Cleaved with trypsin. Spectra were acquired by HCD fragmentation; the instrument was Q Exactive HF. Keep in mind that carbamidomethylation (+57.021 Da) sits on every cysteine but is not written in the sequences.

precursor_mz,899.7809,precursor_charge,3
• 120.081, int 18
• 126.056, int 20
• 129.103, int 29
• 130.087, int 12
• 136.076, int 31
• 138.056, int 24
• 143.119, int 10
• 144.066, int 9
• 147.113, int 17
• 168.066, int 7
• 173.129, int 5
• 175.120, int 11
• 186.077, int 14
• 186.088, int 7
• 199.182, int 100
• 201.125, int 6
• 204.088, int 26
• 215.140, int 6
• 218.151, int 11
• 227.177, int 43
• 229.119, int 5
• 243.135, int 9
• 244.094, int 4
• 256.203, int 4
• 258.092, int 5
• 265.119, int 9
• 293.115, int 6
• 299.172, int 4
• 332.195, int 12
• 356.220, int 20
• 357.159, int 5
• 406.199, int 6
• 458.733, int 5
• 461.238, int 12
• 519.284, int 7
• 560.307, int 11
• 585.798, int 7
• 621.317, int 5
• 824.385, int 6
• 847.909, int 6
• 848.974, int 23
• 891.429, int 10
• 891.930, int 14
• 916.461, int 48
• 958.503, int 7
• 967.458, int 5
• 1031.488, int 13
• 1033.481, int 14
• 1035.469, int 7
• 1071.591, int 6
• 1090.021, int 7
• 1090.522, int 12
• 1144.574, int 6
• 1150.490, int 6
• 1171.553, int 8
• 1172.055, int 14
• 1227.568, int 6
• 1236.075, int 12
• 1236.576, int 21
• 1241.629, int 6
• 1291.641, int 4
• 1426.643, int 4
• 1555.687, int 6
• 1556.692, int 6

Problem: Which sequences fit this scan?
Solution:
1) LIEYIDQQHEHFIDPCVVENAK	99%

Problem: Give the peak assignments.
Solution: 120.081 (Imm-F), 129.103 (y1-H2O), 130.087 (y1-NH3), 136.076 (Imm-Y), 147.113 (y1), 186.088 (int. NA), 199.182 (a2), 201.125 (y2-NH3), 215.140 (int. IE-CO), 218.151 (y2), 227.177 (b2), 229.119 (int. ID), 243.135 (int. IE), 244.094 (int. DQ), 258.092 (int. PC), 265.119 (int. EY-CO), 293.115 (int. EY), 332.195 (y3), 356.220 (b3), 357.159 (int. PCV), 406.199 (int. IEY), 458.733 (y8²⁺), 461.238 (y4), 519.284 (b4), 560.307 (y5), 824.385 (y20³⁺), 847.909 (y14²⁺), 891.429 (b14²⁺), 891.930 (b14²⁺+i), 916.461 (y8), 967.458 (y16-NH3²⁺), 1031.488 (y9), 1033.481 (y17²⁺), 1090.021 (y18²⁺), 1090.522 (y18²⁺+i), 1144.574 (y10), 1171.553 (y19²⁺), 1172.055 (y19²⁺+i), 1227.568 (y20-NH3²⁺), 1236.075 (y20²⁺), 1236.576 (y20²⁺+i), 1291.641 (y11)